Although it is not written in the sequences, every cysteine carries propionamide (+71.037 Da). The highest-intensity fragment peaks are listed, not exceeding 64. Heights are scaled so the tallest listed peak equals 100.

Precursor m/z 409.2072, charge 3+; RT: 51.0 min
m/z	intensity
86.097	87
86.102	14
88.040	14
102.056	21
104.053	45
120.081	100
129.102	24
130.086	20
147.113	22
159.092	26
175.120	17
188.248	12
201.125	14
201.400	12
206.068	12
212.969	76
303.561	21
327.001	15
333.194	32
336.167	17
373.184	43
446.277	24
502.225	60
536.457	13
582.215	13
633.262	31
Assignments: 147.11 is y1 +K | 333.19 is y2 +W | 446.28 is y3 +L | 373.18 is b3 +RTD | 502.23 is b4 +E | 633.26 is b5 +M | 129.10 is y1-H2O | 130.09 is y1-NH3 | 86.10 is Imm-L/I | 88.04 is Imm-D | 102.06 is Imm-E | 104.05 is Imm-M | 120.08 is Imm-F | 159.09 is Imm-W
Interpretation: RTDEMFLWK (prob. 99%)
Modified residues: none
Calculated monoisotopic mass: 1224.5961 Da
Cleavages seen: 6 of 8
Protein match: Protein phosphatase 1F (PPM1F, E1BF95)
Location: 235-243
Organism: Bos taurus
Observed mass: 1224.600 Da
Stretches of unproven order: R1-D3

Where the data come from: Source species: Bos taurus. The sample: strain: German Holstein; material: kidney cortex and medulla; medium: total mixed ration, 15% crude protein. Protease used: trypsin. The mass spectrometer used for acquisition was Q Exactive HF.